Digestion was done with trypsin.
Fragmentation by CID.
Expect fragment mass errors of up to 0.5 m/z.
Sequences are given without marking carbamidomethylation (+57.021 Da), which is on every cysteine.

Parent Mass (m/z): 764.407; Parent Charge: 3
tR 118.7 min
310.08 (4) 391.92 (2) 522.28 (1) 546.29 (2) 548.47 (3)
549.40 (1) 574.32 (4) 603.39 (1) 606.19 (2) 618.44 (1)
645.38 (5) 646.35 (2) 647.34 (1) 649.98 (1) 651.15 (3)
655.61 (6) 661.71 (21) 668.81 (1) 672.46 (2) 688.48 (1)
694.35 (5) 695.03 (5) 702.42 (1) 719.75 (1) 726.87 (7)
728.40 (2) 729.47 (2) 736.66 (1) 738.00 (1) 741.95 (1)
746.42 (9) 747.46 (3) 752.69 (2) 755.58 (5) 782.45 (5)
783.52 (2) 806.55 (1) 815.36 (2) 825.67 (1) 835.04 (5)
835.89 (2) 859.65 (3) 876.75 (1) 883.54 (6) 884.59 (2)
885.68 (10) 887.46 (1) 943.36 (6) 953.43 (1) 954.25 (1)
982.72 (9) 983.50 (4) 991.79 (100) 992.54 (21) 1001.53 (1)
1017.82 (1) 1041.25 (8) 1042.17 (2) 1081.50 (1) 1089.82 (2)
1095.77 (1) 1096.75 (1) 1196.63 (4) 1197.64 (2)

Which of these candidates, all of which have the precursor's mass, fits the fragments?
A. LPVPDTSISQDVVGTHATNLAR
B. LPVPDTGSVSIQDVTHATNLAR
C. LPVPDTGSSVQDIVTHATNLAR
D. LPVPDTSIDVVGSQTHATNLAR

LPVPDTGSSVQDIVTHATNLAR, choice C.

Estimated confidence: 0.99
Fragment assignments:
310.08,b3
548.47,y10(2+)
574.32,y5
645.38,y6
661.71,y19(3+) or y12-NH3(2+)
746.42,b15-H2O(2+)
755.58,b15(2+)
782.45,y7
783.52,y7 M+1
835.04,y16(2+)
859.65,b17(2+)
883.54,y8
884.59,y8 M+1
885.68,y17(2+)
982.72,y19-H2O(2+) or y9
991.79,y19(2+)
1041.25,y20(2+)
1089.82,y21(2+)
1196.63,b12
1197.64,b12 M+1